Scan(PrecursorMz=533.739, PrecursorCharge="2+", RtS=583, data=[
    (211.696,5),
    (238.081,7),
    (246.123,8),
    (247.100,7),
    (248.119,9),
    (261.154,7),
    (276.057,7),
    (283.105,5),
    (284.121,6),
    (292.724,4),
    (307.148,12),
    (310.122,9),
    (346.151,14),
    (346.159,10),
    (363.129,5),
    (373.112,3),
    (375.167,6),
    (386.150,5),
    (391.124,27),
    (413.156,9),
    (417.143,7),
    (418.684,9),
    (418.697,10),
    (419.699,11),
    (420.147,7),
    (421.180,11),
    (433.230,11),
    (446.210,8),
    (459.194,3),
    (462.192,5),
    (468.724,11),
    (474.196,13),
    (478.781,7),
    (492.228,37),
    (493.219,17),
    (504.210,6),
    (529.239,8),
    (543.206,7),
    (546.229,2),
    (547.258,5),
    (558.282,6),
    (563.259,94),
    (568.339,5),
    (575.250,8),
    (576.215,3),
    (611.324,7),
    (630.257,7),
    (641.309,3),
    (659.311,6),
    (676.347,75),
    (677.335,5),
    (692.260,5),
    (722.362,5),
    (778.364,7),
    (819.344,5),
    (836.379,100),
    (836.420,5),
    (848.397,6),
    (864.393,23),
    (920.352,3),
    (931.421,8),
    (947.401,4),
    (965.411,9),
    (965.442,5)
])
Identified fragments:
| m/z | ion |
|---|---|
| 261.154 | y2 +NK |
| 421.180 | y3 +C(cam) |
| 492.228 | y4 +A |
| 563.259 | y5 +A |
| 676.347 | y6 +L |
| 836.379 | y7 +C(cam) |
| 418.697 | y7^2 |
| 965.411 | y8 +E |
| 391.124 | b3 +TEC(cam) |
| 504.210 | b4 +L |
| 575.250 | b5 +A |
| 920.352 | b8 +AC(cam)N |
| 546.229 | y5-NH3 |
| 659.311 | y6-NH3 |
| 819.344 | y7-NH3 |
| 947.401 | y8-H2O |
| 373.112 | b3-H2O |
| 363.129 | a3 |
Peptide: TEC(cam)LAAC(cam)NK
Match confidence: firm, 99%
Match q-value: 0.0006
Cleavage: one end was not made by the enzyme

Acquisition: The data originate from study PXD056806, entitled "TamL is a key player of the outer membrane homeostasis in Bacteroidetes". The analysed material came from Flavobacterium johnsoniae. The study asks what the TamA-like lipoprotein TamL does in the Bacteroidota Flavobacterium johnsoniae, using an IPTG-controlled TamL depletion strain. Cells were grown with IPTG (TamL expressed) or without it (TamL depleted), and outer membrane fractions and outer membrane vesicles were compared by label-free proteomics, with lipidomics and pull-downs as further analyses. Recorded for this sample: medium: CYE medium. Proteins were cut into peptides with trypsin. The spectra were recorded on timsTOF Pro.